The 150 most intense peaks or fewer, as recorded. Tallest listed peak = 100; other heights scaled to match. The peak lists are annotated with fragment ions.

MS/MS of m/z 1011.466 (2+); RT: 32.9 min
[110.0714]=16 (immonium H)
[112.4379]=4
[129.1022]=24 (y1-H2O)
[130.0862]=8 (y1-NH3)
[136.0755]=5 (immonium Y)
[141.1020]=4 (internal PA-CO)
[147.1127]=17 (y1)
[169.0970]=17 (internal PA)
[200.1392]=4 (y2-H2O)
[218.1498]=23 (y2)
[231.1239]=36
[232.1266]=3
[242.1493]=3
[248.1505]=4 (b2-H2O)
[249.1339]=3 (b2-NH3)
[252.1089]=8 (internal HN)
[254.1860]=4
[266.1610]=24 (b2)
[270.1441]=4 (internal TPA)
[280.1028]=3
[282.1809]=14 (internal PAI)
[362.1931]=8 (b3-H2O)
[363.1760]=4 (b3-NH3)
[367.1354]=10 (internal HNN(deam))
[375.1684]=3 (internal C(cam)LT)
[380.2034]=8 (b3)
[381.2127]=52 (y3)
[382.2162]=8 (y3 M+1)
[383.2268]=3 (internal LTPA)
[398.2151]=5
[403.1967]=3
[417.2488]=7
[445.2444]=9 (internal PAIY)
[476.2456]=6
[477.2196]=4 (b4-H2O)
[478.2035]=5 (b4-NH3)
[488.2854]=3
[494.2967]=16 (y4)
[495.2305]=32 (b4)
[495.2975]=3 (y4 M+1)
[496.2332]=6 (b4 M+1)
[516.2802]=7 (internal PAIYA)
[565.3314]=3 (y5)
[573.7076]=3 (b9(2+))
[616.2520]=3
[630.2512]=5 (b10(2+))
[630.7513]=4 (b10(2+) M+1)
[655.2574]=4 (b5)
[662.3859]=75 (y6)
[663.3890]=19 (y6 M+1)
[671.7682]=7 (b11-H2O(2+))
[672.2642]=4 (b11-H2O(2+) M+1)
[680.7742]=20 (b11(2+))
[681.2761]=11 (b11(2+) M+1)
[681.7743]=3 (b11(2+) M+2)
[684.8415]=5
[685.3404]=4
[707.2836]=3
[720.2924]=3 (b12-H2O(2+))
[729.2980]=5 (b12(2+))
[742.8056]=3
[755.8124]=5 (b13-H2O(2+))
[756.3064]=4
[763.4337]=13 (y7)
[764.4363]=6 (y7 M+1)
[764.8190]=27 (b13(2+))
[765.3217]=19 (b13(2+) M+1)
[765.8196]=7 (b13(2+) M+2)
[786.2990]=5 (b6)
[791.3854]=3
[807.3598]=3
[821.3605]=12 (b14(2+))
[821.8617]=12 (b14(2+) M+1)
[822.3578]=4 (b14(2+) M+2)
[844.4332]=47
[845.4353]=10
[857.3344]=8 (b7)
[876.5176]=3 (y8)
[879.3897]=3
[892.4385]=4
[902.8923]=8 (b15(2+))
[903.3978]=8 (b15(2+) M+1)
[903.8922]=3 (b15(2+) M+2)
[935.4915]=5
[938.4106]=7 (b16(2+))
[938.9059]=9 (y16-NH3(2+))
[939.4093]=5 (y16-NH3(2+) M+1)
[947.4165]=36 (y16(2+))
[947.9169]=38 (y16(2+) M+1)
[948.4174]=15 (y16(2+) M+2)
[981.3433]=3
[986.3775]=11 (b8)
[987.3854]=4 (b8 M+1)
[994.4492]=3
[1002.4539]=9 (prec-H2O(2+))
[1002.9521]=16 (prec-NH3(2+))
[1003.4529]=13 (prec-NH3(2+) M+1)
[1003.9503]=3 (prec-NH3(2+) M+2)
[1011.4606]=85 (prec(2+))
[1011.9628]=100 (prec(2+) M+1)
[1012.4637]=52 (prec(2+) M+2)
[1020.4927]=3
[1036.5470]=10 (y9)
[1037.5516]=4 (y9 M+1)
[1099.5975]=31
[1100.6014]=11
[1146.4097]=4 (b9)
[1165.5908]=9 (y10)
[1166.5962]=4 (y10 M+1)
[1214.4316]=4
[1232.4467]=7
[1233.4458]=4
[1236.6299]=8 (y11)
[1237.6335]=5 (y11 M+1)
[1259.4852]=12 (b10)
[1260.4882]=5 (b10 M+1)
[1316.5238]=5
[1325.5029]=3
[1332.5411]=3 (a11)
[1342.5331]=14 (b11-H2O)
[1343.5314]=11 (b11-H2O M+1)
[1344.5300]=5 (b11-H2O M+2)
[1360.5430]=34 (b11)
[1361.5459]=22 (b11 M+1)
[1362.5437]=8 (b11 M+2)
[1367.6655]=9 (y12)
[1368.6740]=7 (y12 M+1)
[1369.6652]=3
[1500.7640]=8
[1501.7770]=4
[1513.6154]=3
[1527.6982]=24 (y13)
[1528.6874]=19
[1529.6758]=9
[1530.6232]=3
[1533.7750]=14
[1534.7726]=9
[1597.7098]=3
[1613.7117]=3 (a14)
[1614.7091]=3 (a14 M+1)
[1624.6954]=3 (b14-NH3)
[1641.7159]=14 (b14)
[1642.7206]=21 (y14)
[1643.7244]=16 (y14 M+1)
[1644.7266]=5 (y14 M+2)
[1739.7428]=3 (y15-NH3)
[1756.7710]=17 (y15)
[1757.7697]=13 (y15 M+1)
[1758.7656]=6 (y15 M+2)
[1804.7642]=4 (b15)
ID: KHNN(deam)C(cam)MAEC(cam)LTPAIYAK
Confidence: 99%
Other candidates: nothing close
Chemical formula: C85H136N24O27S3
Monoisotopic mass: 2020.9169 Da
Matched intensity: 81%
Bond coverage: 16 of 16
Observed mass: 2020.917 Da
Order taken from the database: none

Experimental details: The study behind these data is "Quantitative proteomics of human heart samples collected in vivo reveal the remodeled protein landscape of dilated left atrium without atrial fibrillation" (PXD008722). The origin of the sample is Homo sapiens. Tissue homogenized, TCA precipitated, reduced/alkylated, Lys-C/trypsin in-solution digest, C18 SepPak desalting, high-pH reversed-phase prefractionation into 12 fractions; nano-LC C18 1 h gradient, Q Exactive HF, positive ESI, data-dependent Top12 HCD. Sample details: material: right atrium biopsy; clinical group: mitral valve regurgitation; fraction: 2. Proteins were subjected to digestion with trypsin. Fragmentation mode: HCD.